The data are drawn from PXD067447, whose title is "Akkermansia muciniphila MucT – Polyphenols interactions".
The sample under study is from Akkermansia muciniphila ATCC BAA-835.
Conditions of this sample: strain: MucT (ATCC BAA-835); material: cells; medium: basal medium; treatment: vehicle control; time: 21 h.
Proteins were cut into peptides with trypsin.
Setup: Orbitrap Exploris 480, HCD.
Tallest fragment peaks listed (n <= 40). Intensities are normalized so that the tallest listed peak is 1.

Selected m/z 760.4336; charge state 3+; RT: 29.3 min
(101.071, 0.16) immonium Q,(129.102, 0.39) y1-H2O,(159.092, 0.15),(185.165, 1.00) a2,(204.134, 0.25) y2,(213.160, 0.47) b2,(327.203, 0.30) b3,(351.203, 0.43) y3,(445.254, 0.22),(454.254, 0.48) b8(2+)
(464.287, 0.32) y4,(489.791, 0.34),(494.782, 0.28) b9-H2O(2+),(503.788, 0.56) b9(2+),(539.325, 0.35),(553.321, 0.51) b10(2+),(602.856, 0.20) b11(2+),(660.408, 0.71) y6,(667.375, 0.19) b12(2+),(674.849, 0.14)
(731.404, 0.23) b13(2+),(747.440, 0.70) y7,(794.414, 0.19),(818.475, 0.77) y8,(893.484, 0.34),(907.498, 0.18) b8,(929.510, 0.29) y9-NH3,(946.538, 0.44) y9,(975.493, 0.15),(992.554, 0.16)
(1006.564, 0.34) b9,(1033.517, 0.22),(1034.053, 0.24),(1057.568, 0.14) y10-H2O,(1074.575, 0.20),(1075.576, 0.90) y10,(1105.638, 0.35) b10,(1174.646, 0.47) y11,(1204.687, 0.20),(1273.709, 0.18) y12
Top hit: VINLKDHSVVVEQASPVLFGK
Estimated confidence: 0.99
Precursor mass error: +4.6 ppm | Intensity explained: 79% | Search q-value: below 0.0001 | Protein's organism: Akkermansia muciniphila | Residues whose order the peaks leave open: V1-I2, L4-S8, P16-V17, G20-K21